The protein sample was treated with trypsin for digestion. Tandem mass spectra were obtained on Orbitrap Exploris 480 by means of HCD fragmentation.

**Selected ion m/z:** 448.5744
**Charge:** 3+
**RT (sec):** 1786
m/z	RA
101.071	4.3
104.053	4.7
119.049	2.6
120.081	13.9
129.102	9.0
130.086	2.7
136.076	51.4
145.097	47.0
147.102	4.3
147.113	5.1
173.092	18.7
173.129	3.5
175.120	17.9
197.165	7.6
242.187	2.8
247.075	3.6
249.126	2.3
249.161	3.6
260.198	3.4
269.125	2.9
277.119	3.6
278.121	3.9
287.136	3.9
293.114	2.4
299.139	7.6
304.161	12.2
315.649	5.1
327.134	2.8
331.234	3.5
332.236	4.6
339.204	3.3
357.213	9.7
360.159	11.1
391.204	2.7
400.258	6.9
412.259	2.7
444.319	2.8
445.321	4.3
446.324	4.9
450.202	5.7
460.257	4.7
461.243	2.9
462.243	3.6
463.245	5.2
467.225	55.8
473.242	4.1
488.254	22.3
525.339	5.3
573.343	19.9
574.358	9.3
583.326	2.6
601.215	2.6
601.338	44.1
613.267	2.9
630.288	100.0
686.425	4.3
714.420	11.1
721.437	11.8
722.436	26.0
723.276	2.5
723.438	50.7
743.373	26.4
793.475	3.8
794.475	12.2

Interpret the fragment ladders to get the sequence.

The precursor m/z of 448.5744 at charge 3+ translates to a neutral mass of 1342.701 Da.

y series read C-terminus first; origin at water plus a proton (19.018):
y1 175.120: +156.102 = R
y2 304.161: +129.041 = E
y3 467.225: +163.064 = Y
y4 630.288: +163.063 = Y
y5 743.373: +113.085 = L/I
Gap between the last y ion and the whole peptide (MH+): 600.34 = a gap of unknown composition

In the b series, reading runs from the N-terminus and begins at a proton (1.007):
b2 242.187: +241.180 = a gap, perhaps K + L/I
b3 357.213: +115.026 = D
b4 488.254: +131.041 = M
b5 601.338: +113.084 = L/I
b6 714.420: +113.082 = L/I

That gives <241.180>DMLLYYER; these steps do not settle the rest. Read L as L or I.

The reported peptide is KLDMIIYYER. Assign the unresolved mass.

KL accounts for the 241.180 gap (calc. 241.179).
Calculated mass 1342.696 Da; observed 1342.701 Da.

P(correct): 0.99
What each peak is:
mz,ion
175.120,y1
304.161,y2
467.225,y3
630.288,y4
315.649,y4 2+
743.373,y5
242.187,b2
357.213,b3
488.254,b4
601.338,b5
714.420,b6
287.136,y2-NH3
450.202,y3-NH3
613.267,y4-NH3
339.204,b3-H2O
583.326,b5-H2O
460.257,a4
573.343,a5
686.425,a6
247.075,internal DM
293.114,internal YE
299.139,internal YY-CO
327.134,internal YY
360.159,internal LDM
473.242,internal LDMI
104.053,immonium M
136.076,immonium Y